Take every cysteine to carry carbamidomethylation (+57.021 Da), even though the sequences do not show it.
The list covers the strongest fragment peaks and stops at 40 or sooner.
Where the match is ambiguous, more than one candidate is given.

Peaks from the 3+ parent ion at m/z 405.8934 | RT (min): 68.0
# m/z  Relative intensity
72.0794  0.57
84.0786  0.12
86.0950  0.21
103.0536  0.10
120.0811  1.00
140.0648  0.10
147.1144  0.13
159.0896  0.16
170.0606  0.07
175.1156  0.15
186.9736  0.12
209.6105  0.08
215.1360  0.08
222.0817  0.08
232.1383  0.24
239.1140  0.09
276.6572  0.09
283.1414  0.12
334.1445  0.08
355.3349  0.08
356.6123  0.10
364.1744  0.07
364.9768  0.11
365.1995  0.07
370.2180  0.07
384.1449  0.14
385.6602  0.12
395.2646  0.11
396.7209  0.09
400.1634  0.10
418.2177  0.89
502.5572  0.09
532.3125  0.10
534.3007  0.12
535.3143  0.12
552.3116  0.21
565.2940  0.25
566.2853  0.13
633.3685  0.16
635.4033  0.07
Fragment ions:
V immonium 72.0794
L/I immonium 86.0950
F immonium 120.0811
W immonium 159.0896
y1 175.1156
y3++ 209.6105
y2 232.1383
b2 239.1140
b5++ 276.6572
y4++ 283.1414
y3 418.2177
b5-H2O 534.3007
b5 552.3116
y4 565.2940
b6-H2O 633.3685
Best hit: THLLSVFWGR - 0.99
Modifications: none; Formula: C58H86N16O13; Precursor error: +1.9 ppm; Matched intensity: 64%; Cleavages seen: 6 of 9; Protein match: peptide-methionine (S)-S-oxide reductase (L484_018939, W9RJD5); Location: 92-101; Measured neutral mass: 1214.658 Da; Order taken from the database: T1-H2, L3-S5

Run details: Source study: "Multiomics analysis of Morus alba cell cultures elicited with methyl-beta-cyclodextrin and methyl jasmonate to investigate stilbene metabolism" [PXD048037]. The sample comes from Morus alba. The sample: material: suspension culture cells; extract: total protein, phenol extraction, tryptic digest; time: 24 h. Digestion: trypsin. Peptides were fragmented with CID and the spectra were recorded on 6550 iFunnel Q-TOF LC/MS.